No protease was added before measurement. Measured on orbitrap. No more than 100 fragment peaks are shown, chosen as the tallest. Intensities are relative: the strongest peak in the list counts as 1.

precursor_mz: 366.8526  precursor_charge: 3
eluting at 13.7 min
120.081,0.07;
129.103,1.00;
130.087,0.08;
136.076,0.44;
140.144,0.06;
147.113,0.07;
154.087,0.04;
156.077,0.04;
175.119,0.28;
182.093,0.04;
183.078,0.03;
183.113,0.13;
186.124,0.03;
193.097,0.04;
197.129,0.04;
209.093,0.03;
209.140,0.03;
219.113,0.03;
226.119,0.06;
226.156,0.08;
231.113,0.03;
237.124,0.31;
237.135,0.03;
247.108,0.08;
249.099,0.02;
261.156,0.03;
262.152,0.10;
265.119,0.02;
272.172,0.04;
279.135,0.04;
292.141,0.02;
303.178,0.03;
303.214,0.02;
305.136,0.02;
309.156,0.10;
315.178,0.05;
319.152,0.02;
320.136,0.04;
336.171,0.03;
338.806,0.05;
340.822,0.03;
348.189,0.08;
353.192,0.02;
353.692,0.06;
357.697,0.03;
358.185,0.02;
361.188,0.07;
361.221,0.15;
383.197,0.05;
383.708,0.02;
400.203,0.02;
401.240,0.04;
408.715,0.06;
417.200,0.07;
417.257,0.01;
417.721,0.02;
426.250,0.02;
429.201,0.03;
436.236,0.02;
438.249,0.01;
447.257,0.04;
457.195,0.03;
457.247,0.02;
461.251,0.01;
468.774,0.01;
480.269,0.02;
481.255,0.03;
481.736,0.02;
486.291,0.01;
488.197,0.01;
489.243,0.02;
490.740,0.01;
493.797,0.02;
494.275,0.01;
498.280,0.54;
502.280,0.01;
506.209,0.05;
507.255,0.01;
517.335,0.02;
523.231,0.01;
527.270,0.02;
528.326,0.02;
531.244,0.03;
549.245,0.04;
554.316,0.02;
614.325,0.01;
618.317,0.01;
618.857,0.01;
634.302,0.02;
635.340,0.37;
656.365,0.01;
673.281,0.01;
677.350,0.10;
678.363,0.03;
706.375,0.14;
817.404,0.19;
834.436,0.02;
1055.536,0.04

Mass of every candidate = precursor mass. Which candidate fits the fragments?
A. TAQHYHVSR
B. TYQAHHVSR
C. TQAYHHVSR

B = TYQAHHVSR.

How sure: very strong
Peak identities: 175.119 (y1), 262.152 (y2), 361.221 (y3), 498.280 (y4), 635.340 (y5), 706.375 (y6), 353.692 (y6++), 834.436 (y7), 417.721 (y7++), 265.119 (b2), 480.269 (y4-H2O), 481.255 (y4-NH3), 618.317 (y5-NH3), 817.404 (y7-NH3), 408.715 (y7-H2O++), 490.740 (y8-NH3++), 247.108 (b2-H2O), 237.124 (a2), 209.140 (internal HV-CO), 237.135 (internal HV), 136.076 (imm(Y))